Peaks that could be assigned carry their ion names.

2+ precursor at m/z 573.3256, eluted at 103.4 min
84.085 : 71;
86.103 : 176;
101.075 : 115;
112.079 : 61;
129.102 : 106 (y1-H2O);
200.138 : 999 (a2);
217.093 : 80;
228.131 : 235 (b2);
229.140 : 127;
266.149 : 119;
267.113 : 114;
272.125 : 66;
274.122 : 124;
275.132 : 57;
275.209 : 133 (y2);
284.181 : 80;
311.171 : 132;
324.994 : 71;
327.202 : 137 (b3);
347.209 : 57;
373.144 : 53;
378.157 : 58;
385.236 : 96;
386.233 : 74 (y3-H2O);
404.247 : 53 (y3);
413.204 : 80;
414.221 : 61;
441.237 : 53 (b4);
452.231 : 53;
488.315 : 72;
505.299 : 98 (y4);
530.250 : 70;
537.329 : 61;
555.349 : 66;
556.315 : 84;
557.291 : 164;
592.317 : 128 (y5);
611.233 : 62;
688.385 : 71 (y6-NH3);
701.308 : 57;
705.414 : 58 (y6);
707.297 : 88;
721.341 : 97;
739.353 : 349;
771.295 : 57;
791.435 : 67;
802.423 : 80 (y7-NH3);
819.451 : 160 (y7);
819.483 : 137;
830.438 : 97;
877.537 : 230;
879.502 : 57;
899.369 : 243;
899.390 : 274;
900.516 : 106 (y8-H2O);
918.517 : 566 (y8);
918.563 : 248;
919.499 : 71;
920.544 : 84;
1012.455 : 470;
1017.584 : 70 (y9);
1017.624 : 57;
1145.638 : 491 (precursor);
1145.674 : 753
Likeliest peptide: (+57.02)-AVVNISTEKK (strong, 90%)
Modified residues: carbamidomethylation on the N-terminus | Calculated mass: 1144.6452 Da | Error: -7.4 ppm | Backbone bonds with an ion: 8 of 9 | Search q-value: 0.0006 | Measured neutral mass: 1144.637 Da | Residues whose order the peaks leave open: none

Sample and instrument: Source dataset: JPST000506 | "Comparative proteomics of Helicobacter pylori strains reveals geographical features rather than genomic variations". Experimental condition: organism: Helicobacter pylori. Protease for the digest: trypsin.